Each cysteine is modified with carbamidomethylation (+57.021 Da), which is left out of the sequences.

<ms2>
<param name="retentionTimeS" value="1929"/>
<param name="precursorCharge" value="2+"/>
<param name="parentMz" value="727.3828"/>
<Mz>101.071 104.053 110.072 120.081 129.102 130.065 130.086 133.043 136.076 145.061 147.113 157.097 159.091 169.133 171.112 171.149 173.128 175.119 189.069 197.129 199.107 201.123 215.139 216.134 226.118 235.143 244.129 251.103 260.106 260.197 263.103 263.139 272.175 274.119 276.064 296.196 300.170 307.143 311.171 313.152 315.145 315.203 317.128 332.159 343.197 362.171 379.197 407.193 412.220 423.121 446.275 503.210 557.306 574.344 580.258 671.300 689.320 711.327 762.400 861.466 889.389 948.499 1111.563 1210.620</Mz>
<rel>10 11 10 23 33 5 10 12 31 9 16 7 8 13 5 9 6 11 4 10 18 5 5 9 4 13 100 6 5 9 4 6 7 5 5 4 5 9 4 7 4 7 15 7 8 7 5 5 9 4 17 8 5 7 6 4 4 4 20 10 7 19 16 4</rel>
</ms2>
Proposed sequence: SGVVYSVGMQWLK - 99%
Theoretical neutral mass: 1452.7435 Da; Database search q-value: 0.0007; Neutral mass: 1452.751 Da; Specificity: one end was not made by the enzyme; Order not fixed by the main ion series: S1-G2, G8-Q10
Peak assignments: y1 = 147.11, y2 = 260.20, y3 = 446.28, y6 = 762.40, y7 = 861.47, y8 = 948.50, y9 = 1111.56, y10 = 1210.62, b2 = 145.06, b3 = 244.13, b4 = 343.20, y1-H2O = 129.10, y1-NH3 = 130.09, y4-NH3 = 557.31, b3-H2O = 226.12, a3 = 216.13, a4 = 315.20, internal GV = 157.10, internal GM = 189.07, internal VY-CO = 235.14, internal YS = 251.10, internal MQ = 260.11, internal VY = 263.14, internal WL-CO = 272.18, internal WL = 300.17, internal QW = 315.15, internal GMQ = 317.13, internal YSVG = 407.19, internal GMQW = 503.21, imm Q = 101.07, imm M = 104.05, imm Y = 136.08, imm W = 159.09

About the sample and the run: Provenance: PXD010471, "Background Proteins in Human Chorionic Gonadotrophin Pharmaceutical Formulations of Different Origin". Taxon: Homo sapiens. The protease used was trypsin. For these measurements the instrument was Q Exactive and fragmentation was done by HCD.